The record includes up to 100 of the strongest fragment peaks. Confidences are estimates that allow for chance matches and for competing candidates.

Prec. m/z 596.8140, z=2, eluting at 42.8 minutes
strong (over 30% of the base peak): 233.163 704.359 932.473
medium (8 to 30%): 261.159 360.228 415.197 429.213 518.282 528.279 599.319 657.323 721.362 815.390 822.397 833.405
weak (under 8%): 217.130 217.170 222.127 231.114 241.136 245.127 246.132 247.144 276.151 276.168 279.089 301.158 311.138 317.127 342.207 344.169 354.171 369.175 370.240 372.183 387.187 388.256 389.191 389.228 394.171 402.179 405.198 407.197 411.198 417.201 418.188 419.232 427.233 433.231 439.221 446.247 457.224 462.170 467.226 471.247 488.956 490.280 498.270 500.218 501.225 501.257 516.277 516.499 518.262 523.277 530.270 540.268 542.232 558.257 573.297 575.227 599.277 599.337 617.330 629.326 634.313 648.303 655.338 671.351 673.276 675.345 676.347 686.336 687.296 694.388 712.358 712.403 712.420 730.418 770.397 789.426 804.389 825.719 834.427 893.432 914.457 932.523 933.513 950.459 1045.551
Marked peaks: 276.151 y2; 405.198 y3; 518.282 y4; 704.359 y5; 833.405 y6; 417.201 y6^2; 932.473 y7; 1045.551 y8; 523.277 y8^2; 261.159 b2; 360.228 b3; 675.345 b5; 387.187 y3-18; 501.257 y4-17; 344.169 y5-17^2; 815.390 y6-18; 914.457 y7-18; 233.163 a2; 411.198 internal EWL-18; 415.197 internal VEW; 429.213 internal EWL; 528.279 internal IVEW; 558.257 internal EWLE
Leading candidate: FIVEWLEEK
Match confidence: 0.99
Modified residues: none
Elemental formula: C58H85N11O16
Precursor mass error: -3.5 ppm
Cleavages seen: 7 of 8
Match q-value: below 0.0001
Source protein: Glycosyltransferase (CCNA_01065, A0A0H3C5G2)
Location: 19-27
Stretches of unproven order: E8-K9

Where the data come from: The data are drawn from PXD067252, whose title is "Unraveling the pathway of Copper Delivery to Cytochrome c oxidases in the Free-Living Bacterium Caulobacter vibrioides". Sample: Caulobacter vibrioides NA1000. The protein sample was treated with trypsin for digestion. Mass spectrometer: timsTOF Pro.